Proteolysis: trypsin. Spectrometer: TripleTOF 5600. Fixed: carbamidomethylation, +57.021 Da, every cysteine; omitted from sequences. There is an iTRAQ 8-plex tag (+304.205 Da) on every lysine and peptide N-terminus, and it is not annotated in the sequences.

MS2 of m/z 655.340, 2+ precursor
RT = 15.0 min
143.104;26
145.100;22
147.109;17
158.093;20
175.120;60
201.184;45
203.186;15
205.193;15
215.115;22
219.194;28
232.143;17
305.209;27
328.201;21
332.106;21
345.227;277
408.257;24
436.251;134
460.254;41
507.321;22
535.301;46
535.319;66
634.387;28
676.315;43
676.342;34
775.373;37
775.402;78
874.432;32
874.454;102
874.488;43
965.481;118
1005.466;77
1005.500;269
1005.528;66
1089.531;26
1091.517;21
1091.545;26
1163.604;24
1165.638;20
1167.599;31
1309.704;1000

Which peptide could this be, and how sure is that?
MVVSEDIGR, probability 0.99

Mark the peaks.
p (1309.704) | y3 (345.227) | b1 (436.251) | b6 (965.481) | y8 (874.454) | y7 (775.402) | b2 (535.319) | y1 (175.120) | y6 (676.315) | y4 (460.254) | b3 (634.387) | tag ion (305.209) | a1 (408.257) | y2-17 (215.115) | a2 (507.321) | SED internal (332.106) | y3-17 (328.201) | y1-17 (158.093) | y2 (232.143)

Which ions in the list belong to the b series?
b1, b2, b3 and b6.

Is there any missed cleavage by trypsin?
Zero.

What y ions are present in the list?
y1, y2, y3, y4, y6, y7 and y8.